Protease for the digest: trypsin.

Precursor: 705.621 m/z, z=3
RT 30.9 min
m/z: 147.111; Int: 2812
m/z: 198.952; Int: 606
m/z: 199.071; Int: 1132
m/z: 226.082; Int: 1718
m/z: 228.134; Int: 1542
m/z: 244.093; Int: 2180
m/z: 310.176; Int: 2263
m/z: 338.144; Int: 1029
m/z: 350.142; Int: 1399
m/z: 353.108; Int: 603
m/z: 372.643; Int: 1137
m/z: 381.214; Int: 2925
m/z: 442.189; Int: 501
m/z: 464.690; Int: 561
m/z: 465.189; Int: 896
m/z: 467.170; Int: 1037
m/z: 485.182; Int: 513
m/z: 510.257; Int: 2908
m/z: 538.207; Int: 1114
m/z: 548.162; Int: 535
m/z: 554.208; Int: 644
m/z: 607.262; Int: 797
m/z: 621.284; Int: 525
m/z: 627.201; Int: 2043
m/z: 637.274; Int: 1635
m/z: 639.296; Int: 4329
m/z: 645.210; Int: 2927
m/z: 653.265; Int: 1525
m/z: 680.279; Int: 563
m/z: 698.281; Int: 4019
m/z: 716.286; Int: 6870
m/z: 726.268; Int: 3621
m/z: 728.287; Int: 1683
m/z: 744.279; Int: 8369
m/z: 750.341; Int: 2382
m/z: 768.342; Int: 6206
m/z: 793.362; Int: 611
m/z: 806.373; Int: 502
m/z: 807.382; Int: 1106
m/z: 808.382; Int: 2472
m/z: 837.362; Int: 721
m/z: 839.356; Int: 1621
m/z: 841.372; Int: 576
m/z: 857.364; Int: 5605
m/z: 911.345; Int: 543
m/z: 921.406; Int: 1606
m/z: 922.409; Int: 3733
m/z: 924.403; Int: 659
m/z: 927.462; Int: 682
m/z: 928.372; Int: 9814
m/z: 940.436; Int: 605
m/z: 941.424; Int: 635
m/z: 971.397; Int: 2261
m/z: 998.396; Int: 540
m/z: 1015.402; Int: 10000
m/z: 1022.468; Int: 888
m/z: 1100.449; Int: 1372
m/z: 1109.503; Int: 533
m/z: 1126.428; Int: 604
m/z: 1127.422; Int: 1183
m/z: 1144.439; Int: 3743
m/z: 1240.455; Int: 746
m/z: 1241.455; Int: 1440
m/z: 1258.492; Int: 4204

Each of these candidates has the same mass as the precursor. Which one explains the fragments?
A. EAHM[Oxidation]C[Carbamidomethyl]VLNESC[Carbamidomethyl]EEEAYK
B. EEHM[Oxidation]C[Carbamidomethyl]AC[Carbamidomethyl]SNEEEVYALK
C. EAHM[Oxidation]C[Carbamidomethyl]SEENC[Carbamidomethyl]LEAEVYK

Candidate A.

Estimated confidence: almost certain, 99%
Peak labels:
y1 147.11
y2 310.18
y3 381.21
y4 510.26
y5 639.30
y6 768.34
y7 928.37
y7(2+) 464.69
y8 1015.40
y9 1144.44
y10 1258.49
b3 338.14
b4 485.18
b5 645.21
b6 744.28
b6(2+) 372.64
b7 857.36
b8 971.40
b9 1100.45
y5-H2O 621.28
y6-H2O 750.34
y7-NH3 911.35
y9-H2O 1126.43
y9-NH3 1127.42
y10-NH3 1241.46
b4-H2O 467.17
b5-H2O 627.20
b6-CH4SO 680.28
b6-H2O 726.27
b7-CH4SO 793.36
b7-H2O 839.36
a6 716.29
int(NE-H2O) 226.08
int(LN) 228.13
int(NE) 244.09
int(C[Carbamidomethyl]EEE) 548.16